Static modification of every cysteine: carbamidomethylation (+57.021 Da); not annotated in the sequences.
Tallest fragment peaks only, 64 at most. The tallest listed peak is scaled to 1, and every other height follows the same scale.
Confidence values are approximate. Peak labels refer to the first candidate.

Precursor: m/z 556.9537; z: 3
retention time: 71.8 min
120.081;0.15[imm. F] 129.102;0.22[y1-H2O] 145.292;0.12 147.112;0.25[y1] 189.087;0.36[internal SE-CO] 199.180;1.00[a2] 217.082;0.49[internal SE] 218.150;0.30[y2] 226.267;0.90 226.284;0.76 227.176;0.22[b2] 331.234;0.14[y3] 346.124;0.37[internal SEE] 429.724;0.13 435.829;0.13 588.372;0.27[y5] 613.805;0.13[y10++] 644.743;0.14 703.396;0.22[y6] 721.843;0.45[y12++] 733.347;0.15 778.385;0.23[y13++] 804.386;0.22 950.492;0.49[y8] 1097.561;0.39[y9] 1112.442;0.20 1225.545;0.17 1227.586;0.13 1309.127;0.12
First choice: ILSEEFGW[+3.9949]DKEIAK
Conf.: probable
Calculated monoisotopic mass: 1667.8407 Da
Precursor error: -0.8 ppm
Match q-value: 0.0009
Protein match: Elongation factor Tu, chloroplastic (CHLRE_12g516200v5, A8JHX9)
Location: 621-634
Species: Chlamydomonas reinhardtii
Precursor neutral mass: 1667.839 Da
Order not shown by the fragments: S3-E4, G7-W8, K10-E11

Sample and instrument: Species listed for the study: Synechocystis sp. PCC 6803 and Chlamydomonas reinhardtii. Sample details: extract: co-immunoprecipitation eluate, in-gel trypsin digest. Digested with trypsin. The data were collected using HCD fragmentation.